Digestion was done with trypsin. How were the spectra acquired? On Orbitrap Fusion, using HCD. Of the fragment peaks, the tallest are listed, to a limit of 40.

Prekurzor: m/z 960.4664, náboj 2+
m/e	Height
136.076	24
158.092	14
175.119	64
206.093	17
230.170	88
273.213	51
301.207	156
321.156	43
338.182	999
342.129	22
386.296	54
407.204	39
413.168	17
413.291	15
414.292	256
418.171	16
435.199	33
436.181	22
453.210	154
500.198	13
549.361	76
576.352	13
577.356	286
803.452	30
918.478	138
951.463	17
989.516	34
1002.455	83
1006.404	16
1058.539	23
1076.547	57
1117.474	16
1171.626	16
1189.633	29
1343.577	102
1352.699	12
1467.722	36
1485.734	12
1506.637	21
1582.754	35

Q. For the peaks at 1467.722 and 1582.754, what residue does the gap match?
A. gap=115.032; residue=asparagine (N) with deamidation; residue mass=115.027

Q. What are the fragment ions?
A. y1 (175.119), y2 (338.182), y3 (453.210), y8 (1002.455), y9 (1117.474), y11 (1343.577), y12 (1506.637), b1 (301.207), b2 (414.292), b3 (577.356), b5 (803.452), b6 (918.478), b7 (989.516), b8 (1076.547), b9 (1189.633), b10 (1352.699), b11 (1467.722), b12 (1582.754), y1-NH3 (158.092), y2-NH3 (321.156), y3-H2O (435.199), y3-NH3 (436.181), b8-H2O (1058.539), b9-H2O (1171.626), a1 (273.213), a2 (386.296), a3 (549.361), parent-H2O++ (951.463), int PED (342.129), int PEDA (413.168), int PEDAS (500.198), immonium Y (136.076), tag ion (230.170)

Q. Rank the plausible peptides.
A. (+229.16)-ALYPEDASIYDN(+0.98)YR (prob. 99%)